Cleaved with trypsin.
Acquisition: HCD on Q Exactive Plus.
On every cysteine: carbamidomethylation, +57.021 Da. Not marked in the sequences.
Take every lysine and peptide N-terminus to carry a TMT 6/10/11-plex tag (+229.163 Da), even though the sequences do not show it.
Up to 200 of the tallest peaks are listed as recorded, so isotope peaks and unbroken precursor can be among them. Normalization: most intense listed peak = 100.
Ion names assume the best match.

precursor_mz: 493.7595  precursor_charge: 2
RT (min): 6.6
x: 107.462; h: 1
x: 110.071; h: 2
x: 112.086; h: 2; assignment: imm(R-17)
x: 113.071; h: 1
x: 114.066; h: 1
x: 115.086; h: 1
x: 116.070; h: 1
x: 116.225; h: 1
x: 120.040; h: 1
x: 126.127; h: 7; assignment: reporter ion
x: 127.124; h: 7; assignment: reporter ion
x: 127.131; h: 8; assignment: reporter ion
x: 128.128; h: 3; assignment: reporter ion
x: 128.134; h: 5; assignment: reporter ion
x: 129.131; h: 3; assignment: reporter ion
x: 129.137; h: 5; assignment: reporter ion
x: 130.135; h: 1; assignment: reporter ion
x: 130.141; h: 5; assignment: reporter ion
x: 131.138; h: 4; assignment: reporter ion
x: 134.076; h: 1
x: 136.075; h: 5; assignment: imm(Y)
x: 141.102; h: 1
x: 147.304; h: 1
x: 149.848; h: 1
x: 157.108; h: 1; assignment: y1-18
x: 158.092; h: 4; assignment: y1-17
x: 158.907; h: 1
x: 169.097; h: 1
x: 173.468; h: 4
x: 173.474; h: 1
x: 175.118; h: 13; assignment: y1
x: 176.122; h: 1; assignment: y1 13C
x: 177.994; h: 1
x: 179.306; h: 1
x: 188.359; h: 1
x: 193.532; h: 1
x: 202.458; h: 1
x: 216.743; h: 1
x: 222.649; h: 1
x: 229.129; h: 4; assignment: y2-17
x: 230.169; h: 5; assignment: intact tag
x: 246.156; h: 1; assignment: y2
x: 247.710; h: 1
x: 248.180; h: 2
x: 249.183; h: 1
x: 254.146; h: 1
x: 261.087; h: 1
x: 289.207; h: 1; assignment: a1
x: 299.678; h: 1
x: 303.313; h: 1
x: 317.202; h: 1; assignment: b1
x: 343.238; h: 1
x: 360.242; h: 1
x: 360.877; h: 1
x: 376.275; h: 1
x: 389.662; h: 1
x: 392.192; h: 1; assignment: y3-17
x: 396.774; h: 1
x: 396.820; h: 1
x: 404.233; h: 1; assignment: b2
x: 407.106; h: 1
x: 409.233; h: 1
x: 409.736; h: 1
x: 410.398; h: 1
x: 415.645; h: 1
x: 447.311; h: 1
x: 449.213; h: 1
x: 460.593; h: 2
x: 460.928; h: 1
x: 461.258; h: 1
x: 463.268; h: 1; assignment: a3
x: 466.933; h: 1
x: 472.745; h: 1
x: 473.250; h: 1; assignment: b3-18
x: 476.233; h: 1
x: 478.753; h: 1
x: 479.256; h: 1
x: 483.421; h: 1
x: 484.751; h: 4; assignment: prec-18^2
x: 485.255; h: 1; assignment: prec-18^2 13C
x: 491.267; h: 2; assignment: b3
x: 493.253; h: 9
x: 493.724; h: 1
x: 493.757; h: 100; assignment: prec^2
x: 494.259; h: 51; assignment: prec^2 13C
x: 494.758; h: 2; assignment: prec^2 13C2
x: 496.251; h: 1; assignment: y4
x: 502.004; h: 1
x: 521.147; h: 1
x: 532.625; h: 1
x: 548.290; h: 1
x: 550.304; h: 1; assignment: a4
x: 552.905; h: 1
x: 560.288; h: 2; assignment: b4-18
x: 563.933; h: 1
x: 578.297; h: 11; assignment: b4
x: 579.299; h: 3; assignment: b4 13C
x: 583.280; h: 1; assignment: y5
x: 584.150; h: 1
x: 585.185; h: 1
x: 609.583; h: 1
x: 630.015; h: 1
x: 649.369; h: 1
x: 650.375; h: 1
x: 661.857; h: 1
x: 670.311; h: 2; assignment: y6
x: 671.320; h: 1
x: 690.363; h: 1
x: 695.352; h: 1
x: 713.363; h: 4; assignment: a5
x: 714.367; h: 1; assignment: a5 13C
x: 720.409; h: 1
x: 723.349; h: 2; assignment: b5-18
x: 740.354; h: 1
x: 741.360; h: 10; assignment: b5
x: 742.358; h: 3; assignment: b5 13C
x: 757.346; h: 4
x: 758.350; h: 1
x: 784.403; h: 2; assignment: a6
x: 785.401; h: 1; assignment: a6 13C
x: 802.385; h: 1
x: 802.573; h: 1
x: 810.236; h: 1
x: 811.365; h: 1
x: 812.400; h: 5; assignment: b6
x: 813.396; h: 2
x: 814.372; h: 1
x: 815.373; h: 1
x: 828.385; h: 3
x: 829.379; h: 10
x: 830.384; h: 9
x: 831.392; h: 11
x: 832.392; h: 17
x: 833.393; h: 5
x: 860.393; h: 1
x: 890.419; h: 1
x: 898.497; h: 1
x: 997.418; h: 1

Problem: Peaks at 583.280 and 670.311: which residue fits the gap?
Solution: A residue mass of 87.032, that of serine (S), matches the observed gap of 87.031.

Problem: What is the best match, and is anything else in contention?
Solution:
#1 SSSSYAR (high, 99%)

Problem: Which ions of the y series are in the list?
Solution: y1, y2, y4, y5 and y6.

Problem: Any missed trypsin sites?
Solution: The peptide contains none.